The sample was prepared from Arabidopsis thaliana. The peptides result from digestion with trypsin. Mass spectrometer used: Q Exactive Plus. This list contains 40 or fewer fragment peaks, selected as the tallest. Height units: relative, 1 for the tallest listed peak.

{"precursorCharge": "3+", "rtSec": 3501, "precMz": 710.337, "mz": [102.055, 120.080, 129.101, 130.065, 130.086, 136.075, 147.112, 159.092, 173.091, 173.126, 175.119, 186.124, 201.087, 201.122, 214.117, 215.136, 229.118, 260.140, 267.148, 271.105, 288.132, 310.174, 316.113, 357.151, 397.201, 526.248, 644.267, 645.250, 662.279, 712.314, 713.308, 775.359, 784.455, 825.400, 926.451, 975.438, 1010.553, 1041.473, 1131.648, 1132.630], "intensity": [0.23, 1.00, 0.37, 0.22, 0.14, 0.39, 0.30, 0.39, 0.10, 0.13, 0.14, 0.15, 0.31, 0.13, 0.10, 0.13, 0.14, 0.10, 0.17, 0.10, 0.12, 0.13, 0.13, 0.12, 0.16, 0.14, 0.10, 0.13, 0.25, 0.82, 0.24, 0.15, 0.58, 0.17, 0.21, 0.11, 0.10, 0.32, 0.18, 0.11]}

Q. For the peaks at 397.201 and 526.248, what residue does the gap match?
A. The difference is 129.047, which corresponds to glutamate (E), residue mass 129.043.

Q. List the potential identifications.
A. QAFDEAIAELDTLGEESYK, almost certain

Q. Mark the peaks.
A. 102.055 = immonium E, 120.080 = immonium F, 129.101 = y_1-18, 130.086 = y_1-17, 136.075 = immonium Y, 147.112 = y_1, 173.091 = int(EA-28), 201.087 = int(EA), 201.122 = int(LD-28), 215.136 = int(TL), 229.118 = int(LD), 310.174 = y_2, 316.113 = int(DEA), 397.201 = y_3, 526.248 = y_4, 644.267 = b_6-18, 645.250 = b_6-17, 662.279 = b_6, 712.314 = y_6, 775.359 = b_7, 825.400 = y_7, 926.451 = y_8, 975.438 = b_9, 1041.473 = y_9

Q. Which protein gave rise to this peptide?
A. 14-3-3-like protein GF14 phi (GRF4, P46077), residues 206 to 224; the same sequence is also encoded elsewhere (other genes: 7).